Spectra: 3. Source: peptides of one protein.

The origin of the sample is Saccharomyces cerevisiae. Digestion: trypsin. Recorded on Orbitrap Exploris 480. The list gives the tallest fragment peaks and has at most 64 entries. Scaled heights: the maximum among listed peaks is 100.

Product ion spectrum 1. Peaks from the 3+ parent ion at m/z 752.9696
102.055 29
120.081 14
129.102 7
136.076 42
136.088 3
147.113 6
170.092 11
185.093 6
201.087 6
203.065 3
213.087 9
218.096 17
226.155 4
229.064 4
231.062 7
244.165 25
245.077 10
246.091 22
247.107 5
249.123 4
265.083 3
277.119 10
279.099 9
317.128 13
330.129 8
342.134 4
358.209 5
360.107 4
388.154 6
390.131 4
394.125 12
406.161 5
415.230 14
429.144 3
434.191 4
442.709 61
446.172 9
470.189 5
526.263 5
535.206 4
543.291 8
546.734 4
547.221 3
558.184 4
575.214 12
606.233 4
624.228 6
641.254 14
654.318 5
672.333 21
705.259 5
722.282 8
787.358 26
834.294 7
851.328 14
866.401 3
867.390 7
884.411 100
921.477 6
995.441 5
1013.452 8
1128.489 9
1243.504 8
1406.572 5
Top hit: NMAEEFEYDDEPDEQGNPK (prob. 0.99)
Annotated peaks:
102.055 29 E immonium
120.081 14 F immonium
129.102 7 y1-H2O
136.076 42 Y immonium
136.088 3 none
147.113 6 y1
170.092 11 none
185.093 6 int. PD-CO
201.087 6 int. AE
203.065 3 int. DD-CO
213.087 9 int. PD
218.096 17 a2
226.155 4 y2-H2O
229.064 4 b2-NH3
231.062 7 int. DD
244.165 25 y2
245.077 10 int. DE
246.091 22 b2
247.107 5 none
249.123 4 int. EF-CO
265.083 3 none
277.119 10 int. EF
279.099 9 int. YD
317.128 13 b3
330.129 8 int. AEE
342.134 4 none
358.209 5 y3
360.107 4 int. DDE
388.154 6 int. EEF-H2O
390.131 4 none
394.125 12 int. YDD
406.161 5 int. EEF
415.230 14 y4
429.144 3 b4-NH3
434.191 4 y8-NH3^2
442.709 61 y8^2
446.172 9 b4
470.189 5 int. PDEQ
526.263 5 y5-NH3
535.206 4 int. EEFE
543.291 8 y5
546.734 4 none
547.221 3 a5
558.184 4 b5-NH3
575.214 12 b5
606.233 4 none
624.228 6 none
641.254 14 int. PDEQGN
654.318 5 y6-H2O
672.333 21 y6
705.259 5 b6-NH3
722.282 8 b6
787.358 26 y7
834.294 7 b7-NH3
851.328 14 b7
866.401 3 y8-H2O
867.390 7 y8-NH3
884.411 100 y8
921.477 6 none
995.441 5 y9-H2O
1013.452 8 y9
1128.489 9 y10
1243.504 8 y11
1406.572 5 y12

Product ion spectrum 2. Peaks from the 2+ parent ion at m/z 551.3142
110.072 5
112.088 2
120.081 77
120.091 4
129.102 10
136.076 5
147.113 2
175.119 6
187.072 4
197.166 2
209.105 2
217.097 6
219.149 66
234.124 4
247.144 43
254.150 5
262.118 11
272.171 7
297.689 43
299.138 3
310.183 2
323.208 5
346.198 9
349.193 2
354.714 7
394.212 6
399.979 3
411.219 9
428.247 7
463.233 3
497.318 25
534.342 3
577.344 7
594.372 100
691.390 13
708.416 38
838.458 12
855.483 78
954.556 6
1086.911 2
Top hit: FVFNPPKPR (prob. 0.99)
Annotated peaks:
110.072 5 none
112.088 2 R-NH3 immonium
120.081 77 F immonium
120.091 4 none
129.102 10 none
136.076 5 none
147.113 2 none
175.119 6 y1
187.072 4 none
197.166 2 none
209.105 2 none
217.097 6 none
219.149 66 a2
234.124 4 int. FN-CO
247.144 43 b2
254.150 5 none
262.118 11 int. FN
272.171 7 y2
297.689 43 y5^2
299.138 3 none
310.183 2 none
323.208 5 int. PPK
346.198 9 y6-NH3^2
349.193 2 none
354.714 7 y6^2
394.212 6 b3
399.979 3 none
411.219 9 none
428.247 7 y7^2
463.233 3 none
497.318 25 y4
534.342 3 none
577.344 7 y5-NH3
594.372 100 y5
691.390 13 y6-NH3
708.416 38 y6
838.458 12 y7-NH3
855.483 78 y7
954.556 6 y8
1086.911 2 none

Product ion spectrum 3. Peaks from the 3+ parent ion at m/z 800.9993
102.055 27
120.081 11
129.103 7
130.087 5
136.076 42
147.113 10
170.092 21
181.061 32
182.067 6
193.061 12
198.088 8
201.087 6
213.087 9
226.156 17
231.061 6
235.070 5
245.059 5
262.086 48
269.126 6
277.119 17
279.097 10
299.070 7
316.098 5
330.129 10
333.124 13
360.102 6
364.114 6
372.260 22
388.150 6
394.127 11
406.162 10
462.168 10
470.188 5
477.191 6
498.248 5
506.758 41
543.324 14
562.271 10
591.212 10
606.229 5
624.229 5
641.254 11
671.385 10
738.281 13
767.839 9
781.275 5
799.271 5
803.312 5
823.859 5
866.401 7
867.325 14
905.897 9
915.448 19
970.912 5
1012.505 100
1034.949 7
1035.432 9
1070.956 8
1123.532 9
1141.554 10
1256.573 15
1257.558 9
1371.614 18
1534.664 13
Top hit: NM(ox)AEEFEYDDEPDEQGNPKK (prob. 0.99)
Annotated peaks:
102.055 27 E immonium
120.081 11 F immonium
129.103 7 y1-H2O
130.087 5 y1-NH3
136.076 42 Y immonium
147.113 10 y1
170.092 21 none
181.061 32 none
182.067 6 none
193.061 12 none
198.088 8 b2-CH4SO
201.087 6 int. AE
213.087 9 int. PD
226.156 17 int. PK
231.061 6 int. DD
235.070 5 none
245.059 5 b2-NH3
262.086 48 b2
269.126 6 b3-CH4SO
277.119 17 int. EF
279.097 10 int. YD
299.070 7 none
316.098 5 b3-NH3
330.129 10 int. AEE
333.124 13 b3
360.102 6 int. DDE
364.114 6 none
372.260 22 y3
388.150 6 int. EEF-H2O
394.127 11 int. YDD
406.162 10 int. EEF
462.168 10 b4
470.188 5 int. PDEQ
477.191 6 none
498.248 5 y9-NH3^2
506.758 41 y9^2
543.324 14 y5
562.271 10 y10-H2O^2
591.212 10 b5
606.229 5 none
624.229 5 none
641.254 11 int. PDEQGN
671.385 10 y6
738.281 13 b6
767.839 9 y13^2
781.275 5 none
799.271 5 none
803.312 5 none
823.859 5 y14-NH3^2
866.401 7 none
867.325 14 b7
905.897 9 y15^2
915.448 19 y8
970.912 5 none
1012.505 100 y9
1034.949 7 y17^2
1035.432 9 none
1070.956 8 none
1123.532 9 y10-H2O
1141.554 10 y10
1256.573 15 y11
1257.558 9 none
1371.614 18 y12
1534.664 13 y13

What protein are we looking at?
Cytochrome c1, heme protein, mitochondrial (CYT1, P07143).

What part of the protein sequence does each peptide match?
NMAEEFEYDDEPDEQGNPK (127-145), NMAEEFEYDDEPDEQGNPKK (127-146), FVFNPPKPR (300-308).

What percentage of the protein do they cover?
The sequence coverage is 29 of 309 residues, equal to 9%.